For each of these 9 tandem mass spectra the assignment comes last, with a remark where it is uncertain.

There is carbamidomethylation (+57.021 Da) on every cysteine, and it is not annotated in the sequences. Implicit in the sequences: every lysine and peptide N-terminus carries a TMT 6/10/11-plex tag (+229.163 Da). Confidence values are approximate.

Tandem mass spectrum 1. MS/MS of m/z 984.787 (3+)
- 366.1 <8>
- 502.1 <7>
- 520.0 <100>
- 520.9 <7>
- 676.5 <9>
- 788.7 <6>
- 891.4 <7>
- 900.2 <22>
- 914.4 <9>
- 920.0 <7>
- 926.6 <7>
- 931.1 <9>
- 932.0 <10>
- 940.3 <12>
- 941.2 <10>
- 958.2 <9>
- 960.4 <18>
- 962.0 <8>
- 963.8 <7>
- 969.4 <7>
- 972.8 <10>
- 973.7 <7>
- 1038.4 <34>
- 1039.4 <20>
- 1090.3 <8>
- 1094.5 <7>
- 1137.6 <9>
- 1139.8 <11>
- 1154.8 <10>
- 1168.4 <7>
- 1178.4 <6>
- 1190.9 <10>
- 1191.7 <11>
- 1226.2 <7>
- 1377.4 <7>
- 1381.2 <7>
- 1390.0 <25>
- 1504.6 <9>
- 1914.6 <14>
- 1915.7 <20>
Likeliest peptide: no peptide assigned

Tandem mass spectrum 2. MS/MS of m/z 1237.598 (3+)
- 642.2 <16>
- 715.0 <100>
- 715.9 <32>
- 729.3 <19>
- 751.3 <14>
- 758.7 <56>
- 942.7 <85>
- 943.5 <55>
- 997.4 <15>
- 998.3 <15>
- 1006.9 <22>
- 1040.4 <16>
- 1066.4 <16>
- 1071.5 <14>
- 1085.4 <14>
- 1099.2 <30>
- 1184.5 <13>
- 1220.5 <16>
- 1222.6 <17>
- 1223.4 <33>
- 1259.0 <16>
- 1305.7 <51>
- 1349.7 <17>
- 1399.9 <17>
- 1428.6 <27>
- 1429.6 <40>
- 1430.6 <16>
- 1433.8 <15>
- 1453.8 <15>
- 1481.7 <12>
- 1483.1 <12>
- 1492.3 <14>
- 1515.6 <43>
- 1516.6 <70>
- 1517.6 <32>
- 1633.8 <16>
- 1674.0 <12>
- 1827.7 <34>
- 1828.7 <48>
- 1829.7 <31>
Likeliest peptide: unknown

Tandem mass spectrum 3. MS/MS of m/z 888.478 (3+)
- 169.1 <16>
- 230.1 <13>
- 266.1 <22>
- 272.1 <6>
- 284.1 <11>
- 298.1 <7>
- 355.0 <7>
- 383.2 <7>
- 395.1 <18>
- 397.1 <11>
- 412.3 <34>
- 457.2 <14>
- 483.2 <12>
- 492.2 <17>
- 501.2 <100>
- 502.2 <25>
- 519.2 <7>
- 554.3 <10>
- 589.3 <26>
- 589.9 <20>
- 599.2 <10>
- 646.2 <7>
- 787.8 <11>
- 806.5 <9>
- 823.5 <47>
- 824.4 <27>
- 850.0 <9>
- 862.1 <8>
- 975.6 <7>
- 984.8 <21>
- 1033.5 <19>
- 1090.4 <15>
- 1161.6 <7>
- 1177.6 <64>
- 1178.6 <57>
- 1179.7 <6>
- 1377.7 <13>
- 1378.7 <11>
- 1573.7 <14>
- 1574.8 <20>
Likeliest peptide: no reliable match

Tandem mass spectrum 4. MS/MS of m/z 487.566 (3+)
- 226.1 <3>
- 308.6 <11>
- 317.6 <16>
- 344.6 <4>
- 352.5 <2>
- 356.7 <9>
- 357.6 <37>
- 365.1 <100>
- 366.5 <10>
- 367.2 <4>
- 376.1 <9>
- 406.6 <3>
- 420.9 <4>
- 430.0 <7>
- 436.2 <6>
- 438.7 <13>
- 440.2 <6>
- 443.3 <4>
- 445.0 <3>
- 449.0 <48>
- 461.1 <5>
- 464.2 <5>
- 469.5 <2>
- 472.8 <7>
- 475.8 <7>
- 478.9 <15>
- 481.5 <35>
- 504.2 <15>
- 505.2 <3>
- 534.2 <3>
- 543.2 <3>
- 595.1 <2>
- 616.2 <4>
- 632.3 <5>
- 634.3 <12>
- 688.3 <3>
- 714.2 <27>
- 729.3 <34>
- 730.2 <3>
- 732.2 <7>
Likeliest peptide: HS[+79.9663]PTPQQSNR - 95%
What each peak is: 376.1: y3, 504.2: y4, 632.3: y5, 729.3: y6, 365.1: y6^2+, 464.2: y8^2+, 367.2: b1, 534.2: b2, 732.2: b4, 478.9: b6^2+, 543.2: b7^2+, 436.2: b2-H3PO4, 634.3: b4-H3PO4, 714.2: b4-H2O, 317.6: b4-H3PO4^2+, 356.7: y6-NH3^2+ or y6-H2O^2+, 366.5: b4^2+ or b5-H3PO4^2+, 481.5: precursor-H2O^3+, 505.2: y4 iso1, 730.2: y6 iso1

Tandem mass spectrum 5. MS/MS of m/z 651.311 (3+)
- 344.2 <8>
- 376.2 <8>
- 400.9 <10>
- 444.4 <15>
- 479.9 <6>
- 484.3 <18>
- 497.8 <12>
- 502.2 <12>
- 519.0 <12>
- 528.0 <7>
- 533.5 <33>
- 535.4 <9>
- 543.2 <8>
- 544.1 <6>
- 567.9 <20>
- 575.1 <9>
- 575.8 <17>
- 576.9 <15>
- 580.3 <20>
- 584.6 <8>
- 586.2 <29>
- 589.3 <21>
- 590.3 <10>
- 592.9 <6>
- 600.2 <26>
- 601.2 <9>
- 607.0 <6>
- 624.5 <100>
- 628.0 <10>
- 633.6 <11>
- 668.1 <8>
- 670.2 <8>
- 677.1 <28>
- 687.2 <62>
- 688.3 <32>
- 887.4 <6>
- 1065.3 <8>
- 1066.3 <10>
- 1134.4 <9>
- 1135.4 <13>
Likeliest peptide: GGVTGS[+79.9663]PEASISGS[+79.9663]K - 95%
What each peak is: 376.2: y1, 543.2: y2, 600.2: y3, 687.2: y4, 400.9: y5^2+, 887.4: y6, 444.4: y6^2+, 479.9: y7^2+, 592.9: y9^2+, 497.8: b8^2+, 1065.3: b9, 533.5: b9^2+, 633.6: b11^2+, 677.1: b12^2+, 502.2: y3-H3PO4, 589.3: y4-H3PO4, 535.4: y8-H2O^2+, 484.3: b9-H3PO4^2+, 1134.4: b10-H2O, 528.0: b10-H3PO4^2+, 567.9: b10-H2O^2+, 624.5: b11-H2O^2+, 628.0: b12-H3PO4^2+, 590.3: y4-H3PO4 iso1, 688.3: y4 iso1

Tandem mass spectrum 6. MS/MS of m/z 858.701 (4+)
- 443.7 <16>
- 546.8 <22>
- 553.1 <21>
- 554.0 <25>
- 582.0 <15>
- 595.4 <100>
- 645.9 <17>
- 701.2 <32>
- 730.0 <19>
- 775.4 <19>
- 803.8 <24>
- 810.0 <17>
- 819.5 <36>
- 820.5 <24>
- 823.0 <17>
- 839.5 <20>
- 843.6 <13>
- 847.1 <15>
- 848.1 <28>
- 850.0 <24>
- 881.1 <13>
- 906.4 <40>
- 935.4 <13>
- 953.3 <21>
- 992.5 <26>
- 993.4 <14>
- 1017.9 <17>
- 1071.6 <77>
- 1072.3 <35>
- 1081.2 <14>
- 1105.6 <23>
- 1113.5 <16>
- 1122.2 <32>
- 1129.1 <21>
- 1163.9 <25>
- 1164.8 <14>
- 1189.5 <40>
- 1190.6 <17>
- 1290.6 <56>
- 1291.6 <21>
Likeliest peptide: unassigned

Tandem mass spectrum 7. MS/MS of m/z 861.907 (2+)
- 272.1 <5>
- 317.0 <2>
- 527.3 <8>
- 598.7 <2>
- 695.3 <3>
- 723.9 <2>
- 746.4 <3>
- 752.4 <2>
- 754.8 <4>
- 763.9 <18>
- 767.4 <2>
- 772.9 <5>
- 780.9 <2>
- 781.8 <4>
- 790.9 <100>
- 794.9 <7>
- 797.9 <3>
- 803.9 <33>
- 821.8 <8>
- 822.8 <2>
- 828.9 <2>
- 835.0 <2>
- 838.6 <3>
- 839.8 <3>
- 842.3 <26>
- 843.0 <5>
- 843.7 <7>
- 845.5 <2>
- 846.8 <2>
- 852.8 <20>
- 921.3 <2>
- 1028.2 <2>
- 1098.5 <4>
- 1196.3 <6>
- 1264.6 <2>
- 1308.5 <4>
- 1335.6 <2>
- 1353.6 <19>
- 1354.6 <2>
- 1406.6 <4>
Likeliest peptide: no peptide assigned

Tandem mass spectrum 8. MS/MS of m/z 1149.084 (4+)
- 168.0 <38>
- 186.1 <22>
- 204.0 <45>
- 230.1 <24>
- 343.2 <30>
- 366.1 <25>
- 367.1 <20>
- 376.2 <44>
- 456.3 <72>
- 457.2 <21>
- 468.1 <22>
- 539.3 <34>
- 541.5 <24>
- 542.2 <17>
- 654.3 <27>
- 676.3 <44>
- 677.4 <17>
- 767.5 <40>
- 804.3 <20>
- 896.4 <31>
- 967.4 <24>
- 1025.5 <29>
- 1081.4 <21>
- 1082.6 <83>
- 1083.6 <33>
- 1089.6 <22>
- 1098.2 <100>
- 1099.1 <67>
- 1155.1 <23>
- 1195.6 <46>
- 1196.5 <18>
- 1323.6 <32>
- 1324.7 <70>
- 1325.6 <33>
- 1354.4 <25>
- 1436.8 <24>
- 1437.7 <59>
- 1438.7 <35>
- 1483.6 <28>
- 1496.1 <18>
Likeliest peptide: IIPTLEEGLQLPS[+79.9663]PTATSQLPLESDAVECLNYQHYK - 60%; IIPTLEEGLQLPSPTATS[+79.9663]QLPLESDAVECLNYQHYK - 15%; IIPTLEEGLQLPSPTAT[+79.9663]SQLPLESDAVECLNYQHYK - 5%; IIPTLEEGLQLPSPT[+79.9663]ATSQLPLESDAVECLNYQHYK - 5%
The site of the modification is ambiguous.
What each peak is for the leading candidate: 376.2: y1, 539.3: y2, 676.3: y3, 804.3: y4, 967.4: y5, 1081.4: y6, 1483.6: y9, 1098.2: y16^2+, 343.2: b1, 456.3: b2, 654.3: b4, 767.5: b5, 896.4: b6, 1025.5: b7, 1082.6: b8, 1195.6: b9, 1323.6: b10, 1436.8: b11, 541.5: y6^2+ or b8^2+, 457.2: b2 iso1, 677.4: y3 iso1, 1083.6: b8 iso1, 1196.5: b9 iso1

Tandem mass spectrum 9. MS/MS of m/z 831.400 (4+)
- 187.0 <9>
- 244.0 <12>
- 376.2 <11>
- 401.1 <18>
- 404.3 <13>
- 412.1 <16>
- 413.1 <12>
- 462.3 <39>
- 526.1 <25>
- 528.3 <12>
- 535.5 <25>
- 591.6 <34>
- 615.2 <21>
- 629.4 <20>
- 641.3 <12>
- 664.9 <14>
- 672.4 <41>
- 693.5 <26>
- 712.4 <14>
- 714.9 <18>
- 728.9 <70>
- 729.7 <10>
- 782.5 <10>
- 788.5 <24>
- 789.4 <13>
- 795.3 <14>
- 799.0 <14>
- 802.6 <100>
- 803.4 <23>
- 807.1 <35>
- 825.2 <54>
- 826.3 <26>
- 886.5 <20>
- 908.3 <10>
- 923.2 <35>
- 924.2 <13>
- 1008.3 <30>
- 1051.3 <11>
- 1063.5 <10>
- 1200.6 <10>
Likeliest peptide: AQVLATIHGHAGAFPAAGDAGEGAPGGGSS[+79.9663]PER - 80%; AQVLATIHGHAGAFPAAGDAGEGAPGGGS[+79.9663]SPER - 20%
The site of the modification is ambiguous.
What each peak is for the leading candidate: 401.1: y3, 826.3: y8, 923.2: y9, 462.3: y9^2+, 1051.3: y11, 526.1: y11^2+, 528.3: b3, 641.3: b4, 712.4: b5, 1063.5: b8, 629.4: b10^2+, 664.9: b11^2+, 693.5: b12^2+, 728.9: b13^2+, 802.6: b14^2+, 886.5: b16^2+, 591.6: b16^3+, 615.2: b17^3+, 672.4: b19^3+, 1200.6: b24^2+, 825.2: y9-H3PO4, 412.1: b2-NH3, 1008.3: y32^3+ or b19^2+, 807.1: precursor-H3PO4^4+, 924.2: y9 iso1

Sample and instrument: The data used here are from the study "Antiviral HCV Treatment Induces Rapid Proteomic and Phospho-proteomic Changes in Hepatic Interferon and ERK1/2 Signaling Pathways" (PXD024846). The sample analysed here came from Homo sapiens. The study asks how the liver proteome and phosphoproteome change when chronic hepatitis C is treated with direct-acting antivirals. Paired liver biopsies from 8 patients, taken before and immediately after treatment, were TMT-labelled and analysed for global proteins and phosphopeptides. Instrument | Orbitrap Fusion. MS2 resolution: low (0.5 m/z tolerance).